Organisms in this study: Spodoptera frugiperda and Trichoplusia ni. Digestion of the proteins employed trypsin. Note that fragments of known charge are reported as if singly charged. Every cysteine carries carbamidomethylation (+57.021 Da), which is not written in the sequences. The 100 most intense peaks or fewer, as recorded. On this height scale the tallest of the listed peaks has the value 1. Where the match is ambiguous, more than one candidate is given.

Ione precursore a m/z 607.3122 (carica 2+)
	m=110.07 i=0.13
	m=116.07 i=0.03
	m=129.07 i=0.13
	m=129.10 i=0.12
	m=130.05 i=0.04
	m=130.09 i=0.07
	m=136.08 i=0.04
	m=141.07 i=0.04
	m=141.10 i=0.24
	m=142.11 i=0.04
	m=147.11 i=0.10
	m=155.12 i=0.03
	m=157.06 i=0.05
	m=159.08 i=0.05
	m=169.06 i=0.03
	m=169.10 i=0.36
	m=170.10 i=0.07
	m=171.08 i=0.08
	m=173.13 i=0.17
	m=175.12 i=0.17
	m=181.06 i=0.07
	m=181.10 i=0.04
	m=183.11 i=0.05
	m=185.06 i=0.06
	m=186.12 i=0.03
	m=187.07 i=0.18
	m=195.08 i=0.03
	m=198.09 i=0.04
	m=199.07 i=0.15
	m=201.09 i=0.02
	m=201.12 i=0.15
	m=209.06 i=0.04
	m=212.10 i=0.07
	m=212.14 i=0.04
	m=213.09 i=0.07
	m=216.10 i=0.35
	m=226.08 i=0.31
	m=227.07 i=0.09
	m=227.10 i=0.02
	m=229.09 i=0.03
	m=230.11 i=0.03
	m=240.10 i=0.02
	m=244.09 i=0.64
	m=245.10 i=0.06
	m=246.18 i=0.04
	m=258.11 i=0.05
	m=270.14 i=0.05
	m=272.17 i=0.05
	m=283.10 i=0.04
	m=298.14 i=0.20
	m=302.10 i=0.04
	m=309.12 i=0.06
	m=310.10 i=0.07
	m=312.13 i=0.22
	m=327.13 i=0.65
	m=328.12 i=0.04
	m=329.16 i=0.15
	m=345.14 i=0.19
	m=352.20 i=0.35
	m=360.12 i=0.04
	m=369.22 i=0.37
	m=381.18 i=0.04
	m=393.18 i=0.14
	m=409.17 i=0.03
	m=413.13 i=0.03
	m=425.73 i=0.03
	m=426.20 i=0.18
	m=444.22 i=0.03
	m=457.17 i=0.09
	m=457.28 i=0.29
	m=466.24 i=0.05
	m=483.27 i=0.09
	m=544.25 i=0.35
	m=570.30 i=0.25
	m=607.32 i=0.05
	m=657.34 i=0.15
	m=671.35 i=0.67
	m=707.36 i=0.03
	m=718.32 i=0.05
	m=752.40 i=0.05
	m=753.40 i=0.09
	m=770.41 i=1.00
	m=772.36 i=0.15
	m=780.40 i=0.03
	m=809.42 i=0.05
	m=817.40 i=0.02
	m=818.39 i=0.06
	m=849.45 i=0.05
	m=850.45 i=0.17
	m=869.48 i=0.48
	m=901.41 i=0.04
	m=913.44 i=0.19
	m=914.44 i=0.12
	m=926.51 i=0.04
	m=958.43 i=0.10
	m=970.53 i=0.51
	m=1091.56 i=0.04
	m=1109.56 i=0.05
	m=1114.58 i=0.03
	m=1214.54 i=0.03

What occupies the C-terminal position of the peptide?
R, arginine.

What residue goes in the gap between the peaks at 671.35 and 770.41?
The gap is 99.06, which matches valine (V), residue mass 99.07.

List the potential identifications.
NETVVTSNPPR
P(correct): 99%

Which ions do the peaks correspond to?
- y7, 770.41
- y6, 671.35
- b3-18, 327.13
- b2, 244.09
- y9, 970.53
- y8, 869.48
- y3, 369.22
- y3-17, 352.20
- a2, 216.10
- b2-18, 226.08
- y5, 570.30
- b3, 345.14
- b4-18, 426.20
- y1, 175.12
- int. TV-28, 173.13
- int. TV, 201.12
- b2-17, 227.07
- y4, 483.27
- int. NP, 212.10
- b2+i, 245.10
- y2, 272.17
- int. TV-18, 183.11
- y4-17, 466.24
- y7-18, 752.40
- b3-17, 328.12

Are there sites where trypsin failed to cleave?
None present.

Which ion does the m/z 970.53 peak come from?
Identity of m/z 970.53: y9 - the last 9 residues (TVVTSNPPR), charge 1+.